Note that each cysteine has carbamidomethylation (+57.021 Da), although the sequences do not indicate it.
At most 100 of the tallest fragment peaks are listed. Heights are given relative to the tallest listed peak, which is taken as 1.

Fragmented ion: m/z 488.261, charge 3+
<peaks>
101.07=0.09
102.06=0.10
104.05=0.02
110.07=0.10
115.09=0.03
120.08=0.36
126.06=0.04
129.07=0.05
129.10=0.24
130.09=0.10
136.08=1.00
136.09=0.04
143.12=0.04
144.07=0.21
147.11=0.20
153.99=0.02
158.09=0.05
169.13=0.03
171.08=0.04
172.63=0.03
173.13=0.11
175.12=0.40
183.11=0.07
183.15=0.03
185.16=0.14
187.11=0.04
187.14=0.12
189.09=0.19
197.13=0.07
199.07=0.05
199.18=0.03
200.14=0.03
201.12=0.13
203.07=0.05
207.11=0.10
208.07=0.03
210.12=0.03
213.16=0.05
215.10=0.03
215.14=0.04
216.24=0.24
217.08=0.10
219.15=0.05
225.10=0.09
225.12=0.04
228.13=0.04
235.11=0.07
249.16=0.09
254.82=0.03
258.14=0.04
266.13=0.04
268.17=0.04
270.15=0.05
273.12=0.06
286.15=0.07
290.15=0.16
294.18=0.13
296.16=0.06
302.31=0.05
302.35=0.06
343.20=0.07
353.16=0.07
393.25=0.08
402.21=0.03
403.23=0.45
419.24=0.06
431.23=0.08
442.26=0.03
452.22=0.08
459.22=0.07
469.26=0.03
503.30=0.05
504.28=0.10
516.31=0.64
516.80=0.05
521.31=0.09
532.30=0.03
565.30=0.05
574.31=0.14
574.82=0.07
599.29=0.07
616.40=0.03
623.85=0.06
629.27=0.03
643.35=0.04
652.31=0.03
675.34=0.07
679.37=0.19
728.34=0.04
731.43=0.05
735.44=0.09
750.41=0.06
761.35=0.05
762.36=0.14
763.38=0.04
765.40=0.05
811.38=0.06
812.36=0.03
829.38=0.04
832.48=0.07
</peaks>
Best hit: VSHQFETIQVFK
Certainty: 99%
Mods: none
Monoisotopic mass: 1461.7616 Da
Matched intensity: 23%
Protein's organism: Giardia duodenalis
Neutral mass: 1461.761 Da
Residues whose order the peaks leave open: V1-S2, H3-Q4
Peak identities: {"Imm-Q": 101.07, "Imm-E": 102.06, "Imm-H": 110.07, "Imm-F": 120.08, "y1-H2O": 129.10, "y1-NH3": 130.09, "y1": 147.11, "b2": 187.11, "y3²⁺": 197.13, "y2": 294.18, "y3": 393.25, "b4": 452.22, "y4-H2O": 503.30, "y4-NH3": 504.28, "y4": 521.31, "b5": 599.29, "b6": 728.34, "y6": 735.44, "b7-H2O": 811.38, "b7-NH3": 812.36, "b7": 829.38}

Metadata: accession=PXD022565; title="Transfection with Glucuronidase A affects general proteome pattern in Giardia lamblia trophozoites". Sample organism: Giardia duodenalis assemblage B. Trophozoite pellets lysed in 8 M urea, reduced, alkylated, acetone precipitated, trypsin digested; 500 ng injected in triplicate on EASY-nLC 1000 C18 60 min gradient, Q Exactive HF, top-15 data-dependent acquisition. Conditions of this sample: strain: WBC6; material: trophozoites; genotype: wild type (untransfected); medium: modified TYI-S-33. Digestion of the proteins employed trypsin. MS2 spectra: HCD, acquired on Q Exactive HF.